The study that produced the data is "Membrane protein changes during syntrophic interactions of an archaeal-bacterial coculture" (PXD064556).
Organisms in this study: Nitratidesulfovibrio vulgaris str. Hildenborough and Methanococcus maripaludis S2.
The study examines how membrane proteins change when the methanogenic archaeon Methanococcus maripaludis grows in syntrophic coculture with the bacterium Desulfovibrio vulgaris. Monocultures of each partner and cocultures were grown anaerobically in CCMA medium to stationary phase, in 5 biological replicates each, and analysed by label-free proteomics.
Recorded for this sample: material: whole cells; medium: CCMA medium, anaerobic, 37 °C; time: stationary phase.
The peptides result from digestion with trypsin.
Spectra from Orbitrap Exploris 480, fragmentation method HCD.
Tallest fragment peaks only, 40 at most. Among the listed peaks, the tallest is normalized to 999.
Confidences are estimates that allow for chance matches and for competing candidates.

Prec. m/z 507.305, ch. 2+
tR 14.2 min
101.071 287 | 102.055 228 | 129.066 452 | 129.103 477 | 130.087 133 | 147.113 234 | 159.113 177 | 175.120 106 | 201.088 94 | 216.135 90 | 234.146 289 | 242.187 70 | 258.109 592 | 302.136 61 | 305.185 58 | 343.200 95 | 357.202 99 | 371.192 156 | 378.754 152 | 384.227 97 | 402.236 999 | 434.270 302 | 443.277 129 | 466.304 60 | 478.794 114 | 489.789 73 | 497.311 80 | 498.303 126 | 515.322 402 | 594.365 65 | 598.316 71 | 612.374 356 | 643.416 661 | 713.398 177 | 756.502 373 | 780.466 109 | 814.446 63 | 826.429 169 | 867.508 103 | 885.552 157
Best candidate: GAEIKIPASK
Confidence: 99%
Formula: C45H80N12O14; Calculated monoisotopic mass: 1012.5917 Da; Intensity explained: 86%; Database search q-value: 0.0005; Protein match: DNA-binding protein HU (hup-3, Q72B43); Location: 66-75; Taxon: Nitratidesulfovibrio vulgaris; Specificity: one end was not made by the enzyme; Residues whose order the peaks leave open: none
Labelled peaks: 147.11 [y1 +K]; 234.15 [y2 +S]; 305.19 [y3 +A]; 402.24 [y4 +P]; 515.32 [y5 +I]; 643.42 [y6 +K]; 756.50 [y7 +I]; 378.75 [y7++]; 885.55 [y8 +E]; 443.28 [y8++]; 478.79 [y9++ +A]; 129.07 [b2 +GA]; 258.11 [b3 +E]; 371.19 [b4 +I]; 612.37 [b6 +KI]; 780.47 [b8 +PA]; 129.10 [y1-H2O]; 130.09 [y1-NH3]; 216.14 [y2-H2O]; 384.23 [y4-H2O]; 497.31 [y5-H2O]; 434.27 [y8-H2O++]; 594.37 [b6-H2O]; 101.07 [a2]; 343.20 [a4]; 498.30 [parent-H2O++]; 201.09 [internal AE]; 242.19 [internal IK]; 102.06 [Imm-E]